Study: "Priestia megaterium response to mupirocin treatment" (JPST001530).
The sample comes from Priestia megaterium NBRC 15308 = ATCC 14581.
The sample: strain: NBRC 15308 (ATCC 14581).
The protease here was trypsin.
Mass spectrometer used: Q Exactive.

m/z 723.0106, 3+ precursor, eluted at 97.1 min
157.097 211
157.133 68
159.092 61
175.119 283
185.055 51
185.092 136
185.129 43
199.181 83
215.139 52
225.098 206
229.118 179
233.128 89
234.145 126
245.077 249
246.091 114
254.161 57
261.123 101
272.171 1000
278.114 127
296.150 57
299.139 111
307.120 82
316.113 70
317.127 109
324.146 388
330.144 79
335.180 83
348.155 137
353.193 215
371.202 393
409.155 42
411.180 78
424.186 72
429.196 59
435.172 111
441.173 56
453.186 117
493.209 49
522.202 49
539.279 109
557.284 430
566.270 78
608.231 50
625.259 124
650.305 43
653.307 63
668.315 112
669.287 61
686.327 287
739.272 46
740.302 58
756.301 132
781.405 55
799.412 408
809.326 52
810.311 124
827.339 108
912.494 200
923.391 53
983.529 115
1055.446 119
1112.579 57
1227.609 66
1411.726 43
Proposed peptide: SPYYNMALDEALLEWHSK - almost certain, 98%
Calculated mass: 2166.0092 Da | Precursor mass error: +0.4 ppm | Matched intensity: 75% | Bond coverage: 14 of 17 | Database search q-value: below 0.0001 | Residues whose order the peaks leave open: S1-P2, Y4-N5, S17-K18
Identified fragments:
157.097 211 <a2>
157.133 68 <int. AL-CO>
159.092 61 <immonium W>
175.119 283 <none>
185.055 51 <none>
185.092 136 <b2>
185.129 43 <int. AL>
199.181 83 <none>
215.139 52 <none>
225.098 206 <int. HS>
229.118 179 <int. LD>
233.128 89 <int. PY-CO>
234.145 126 <y2>
245.077 249 <int. DE>
246.091 114 <int. NM>
254.161 57 <none>
261.123 101 <int. PY>
272.171 1000 <none>
278.114 127 <int. YN>
296.150 57 <int. WH-CO>
299.139 111 <none>
307.120 82 <none>
316.113 70 <int. DEA>
317.127 109 <int. NMA>
324.146 388 <int. WH>
330.144 79 <b3-H2O>
335.180 83 <none>
348.155 137 <b3>
353.193 215 <y3-H2O>
371.202 393 <y3>
409.155 42 <int. YNM>
411.180 78 <int. WHS>
424.186 72 <int. PYY>
429.196 59 <int. ALDE>
435.172 111 <none>
441.173 56 <int. YYN>
453.186 117 <int. EWH>
493.209 49 <b4-H2O>
522.202 49 <none>
539.279 109 <y4-H2O>
557.284 430 <y4>
566.270 78 <int. LEWH>
608.231 50 <b5-NH3>
625.259 124 <b5>
650.305 43 <none>
653.307 63 <none>
668.315 112 <y5-H2O>
669.287 61 <none>
686.327 287 <y5>
739.272 46 <b6-NH3>
740.302 58 <int. PYYNMA>
756.301 132 <b6>
781.405 55 <y6-H2O>
799.412 408 <y6>
809.326 52 <b7-H2O>
810.311 124 <b7-NH3>
827.339 108 <b7>
912.494 200 <y7>
923.391 53 <b8-NH3>
983.529 115 <y8>
1055.446 119 <b9>
1112.579 57 <y9>
1227.609 66 <y10>
1411.726 43 <y12>